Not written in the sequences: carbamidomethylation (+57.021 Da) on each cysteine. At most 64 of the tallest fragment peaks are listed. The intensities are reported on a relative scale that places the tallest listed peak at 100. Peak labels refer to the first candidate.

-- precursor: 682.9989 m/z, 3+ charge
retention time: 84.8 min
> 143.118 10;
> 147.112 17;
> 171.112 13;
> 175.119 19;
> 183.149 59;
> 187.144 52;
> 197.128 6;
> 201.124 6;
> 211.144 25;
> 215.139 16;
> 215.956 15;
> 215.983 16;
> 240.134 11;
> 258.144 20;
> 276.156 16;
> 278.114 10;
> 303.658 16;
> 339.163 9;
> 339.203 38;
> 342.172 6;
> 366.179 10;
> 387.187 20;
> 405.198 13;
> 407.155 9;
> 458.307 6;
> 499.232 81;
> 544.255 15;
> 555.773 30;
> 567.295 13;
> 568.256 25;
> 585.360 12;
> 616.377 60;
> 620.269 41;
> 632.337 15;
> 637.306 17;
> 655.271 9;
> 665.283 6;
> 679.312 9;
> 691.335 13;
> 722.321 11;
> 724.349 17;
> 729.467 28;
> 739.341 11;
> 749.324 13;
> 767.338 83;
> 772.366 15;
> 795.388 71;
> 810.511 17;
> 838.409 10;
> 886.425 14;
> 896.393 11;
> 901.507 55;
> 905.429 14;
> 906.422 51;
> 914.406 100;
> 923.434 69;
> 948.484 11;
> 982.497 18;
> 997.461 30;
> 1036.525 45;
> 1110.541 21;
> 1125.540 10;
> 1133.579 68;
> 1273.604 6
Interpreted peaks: 147.112 y1 +K, 276.156 y2 +E, 405.198 y3 +E, 568.256 y4 +Y, 795.388 y6 +IN, 923.434 y7 +Q, 1036.525 y8 +L, 1133.579 y9 +P, 567.295 y9²⁺, 620.269 b6, 767.338 b7 +F, 914.406 b8 +F, 886.425 b15²⁺, 258.144 y2-H2O, 387.187 y3-H2O, 665.283 y5-NH3, 905.429 y7-H2O, 906.422 y7-NH3, 749.324 b7-H2O, 896.393 b8-H2O, 739.341 a7, 183.149 internal-PL-CO, 211.144 internal-PL, 278.114 internal-NY, 339.203 internal-PLQ, 407.155 internal-NYE
Matches:
* KMSTGDFFPLQINYEEK (firm)
Molecular formula: C93H139N21O29S
Mass error: -1.0 ppm
Protein's organism: Streptococcus mutans
Precursor neutral mass: 2045.975 Da
Residues whose order the peaks leave open: K1-D6, I12-N13

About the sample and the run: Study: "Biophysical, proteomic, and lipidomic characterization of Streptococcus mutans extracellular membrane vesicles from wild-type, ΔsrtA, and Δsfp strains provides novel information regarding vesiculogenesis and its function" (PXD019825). Sample origin: Streptococcus mutans serotype C. Sample conditions: material: cytoplasmic membrane; medium: Terleckyj defined medium; genotype: wild type. Proteolytic enzyme: trypsin. Spectra from Q Exactive HF.